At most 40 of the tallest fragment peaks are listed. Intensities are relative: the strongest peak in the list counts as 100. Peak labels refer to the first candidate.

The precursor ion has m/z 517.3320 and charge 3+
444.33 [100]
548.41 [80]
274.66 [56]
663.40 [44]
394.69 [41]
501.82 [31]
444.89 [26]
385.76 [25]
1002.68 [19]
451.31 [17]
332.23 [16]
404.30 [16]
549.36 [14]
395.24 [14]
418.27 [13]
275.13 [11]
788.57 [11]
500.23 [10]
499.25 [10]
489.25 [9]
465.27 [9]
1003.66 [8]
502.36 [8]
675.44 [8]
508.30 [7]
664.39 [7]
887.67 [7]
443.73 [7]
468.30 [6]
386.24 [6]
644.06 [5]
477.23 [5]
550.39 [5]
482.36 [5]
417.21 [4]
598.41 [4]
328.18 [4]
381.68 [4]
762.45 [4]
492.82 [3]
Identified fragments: 451.31 [y1 +K[TMTpro]], 548.41 [y2 +P], 274.66 [y2^2+], 663.40 [y3 +D], 332.23 [y3^2+], 762.45 [y4 +V], 381.68 [y4^2+], 489.25 [y6^2+ +TL], 404.30 [b1 +[TMTpro]-V], 675.44 [b4 +VAT], 788.57 [b5 +L], 394.69 [b5^2+], 887.67 [b6 +V], 444.33 [b6^2+], 1002.68 [b7 +D], 501.82 [b7^2+], 385.76 [b5-H2O^2+], 492.82 [b7-H2O^2+], 549.36 [y2 M+1], 664.39 [y3 M+1], 1003.66 [b7 M+1]
Candidate sequences:
- [TMTpro]-VVATLVDPK[TMTpro] [99%]
Formula: C59[13C]14H126N12[15N]4O19
Calculated mass: 1548.9736 Da
Precursor error: +0.4 ppm
Bonds covered: 7 of 8

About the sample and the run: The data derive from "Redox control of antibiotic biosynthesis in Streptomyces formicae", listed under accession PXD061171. The origin of the sample is Streptomyces formicae. Sample details: material: whole-cell biomass; medium: SFM agar; time: 5 days growth. Proteins were cut into peptides with trypsin. Spectra were recorded on Orbitrap Eclipse using CID fragmentation. Fragments were measured at unit resolution, so match them within 0.5 m/z.